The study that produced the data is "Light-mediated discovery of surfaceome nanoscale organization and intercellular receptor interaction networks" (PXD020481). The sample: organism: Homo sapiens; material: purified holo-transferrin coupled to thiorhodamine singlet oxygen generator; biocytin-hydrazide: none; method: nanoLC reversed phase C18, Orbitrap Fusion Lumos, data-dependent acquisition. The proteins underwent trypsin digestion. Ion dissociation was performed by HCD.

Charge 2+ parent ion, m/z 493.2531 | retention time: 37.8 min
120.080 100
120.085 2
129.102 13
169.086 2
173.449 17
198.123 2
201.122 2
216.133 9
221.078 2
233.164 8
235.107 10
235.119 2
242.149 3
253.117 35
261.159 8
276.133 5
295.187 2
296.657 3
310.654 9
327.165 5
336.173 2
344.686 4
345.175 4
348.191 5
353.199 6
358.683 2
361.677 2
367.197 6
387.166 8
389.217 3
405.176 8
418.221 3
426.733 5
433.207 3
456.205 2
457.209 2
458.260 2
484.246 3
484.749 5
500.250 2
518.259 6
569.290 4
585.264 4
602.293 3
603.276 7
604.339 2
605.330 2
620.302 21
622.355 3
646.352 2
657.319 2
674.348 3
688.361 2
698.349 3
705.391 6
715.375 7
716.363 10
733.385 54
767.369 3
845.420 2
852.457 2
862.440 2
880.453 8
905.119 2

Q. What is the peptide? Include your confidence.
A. SKEFQLFS (95%)

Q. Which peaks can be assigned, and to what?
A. 120.080: Imm-F; 198.123: b2-H2O; 216.133: b2; 233.164: int(LF-CO); 235.107: y2-H2O; 242.149: int(QL); 253.117: y2; 261.159: int(LF); 276.133: int(FQ); 310.654: b5²⁺; 327.165: b3-H2O; 345.175: b3; 348.191: y3-H2O; 358.683: b6-NH3²⁺; 367.197: b6²⁺; 387.166: int(EFQ-H2O); 389.217: int(FQL); 405.176: int(EFQ); 484.246: precursor-H2O²⁺; 518.259: int(EFQL); 602.293: b5-H2O; 603.276: b5-NH3; 620.302: b5; 705.391: a6; 715.375: b6-H2O; 716.363: b6-NH3; 733.385: b6; 852.457: a7; 862.440: b7-H2O; 880.453: b7

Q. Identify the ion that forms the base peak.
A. Identity of m/z 120.080: Imm-F - the immonium ion of phenylalanine.

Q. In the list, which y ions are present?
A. y2.